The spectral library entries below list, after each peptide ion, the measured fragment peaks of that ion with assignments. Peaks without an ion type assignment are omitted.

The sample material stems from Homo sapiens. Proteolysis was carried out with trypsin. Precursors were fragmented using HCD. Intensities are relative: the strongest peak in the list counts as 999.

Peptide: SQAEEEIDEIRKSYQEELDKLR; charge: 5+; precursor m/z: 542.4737
101.072 167 imm(Q)
102.055 999 imm(E)
112.087 81 imm(R-NH3)
136.076 728 imm(Y)
158.092 75 y1-NH3
175.119 672 y1
198.087 94 b2-H2O
199.071 190 b2-NH3
216.098 961 b2
287.135 188 b3
288.203 216 y2
312.118 80 int(AEE-H2O)
322.708 71 y5++
330.129 94 int(AEE)
378.223 80 y6-H2O++
416.297 682 y3
506.776 103 y8-H2O++
507.274 132 y8-H2O++ 13C
531.327 478 y4
559.981 117 y13+++
597.316 141 y9++
602.993 261 y14+++
632.311 88 y10-NH3++
641.336 579 y15+++
644.412 354 y5
679.031 276 y16+++
679.366 383 y16+++ 13C
722.046 149 y17+++
765.059 161 y18+++
773.451 363 y6
782.923 91 y12++
839.468 159 y13++
884.481 94 y7-H2O
902.492 386 y7
903.987 109 y14++
904.494 203 y14++ 13C
961.498 363 y15++
1013.534 98 y8-NH3
1018.049 126 y16++
1018.545 185 y16++ 13C
1030.554 104 y8
Confidence: 99%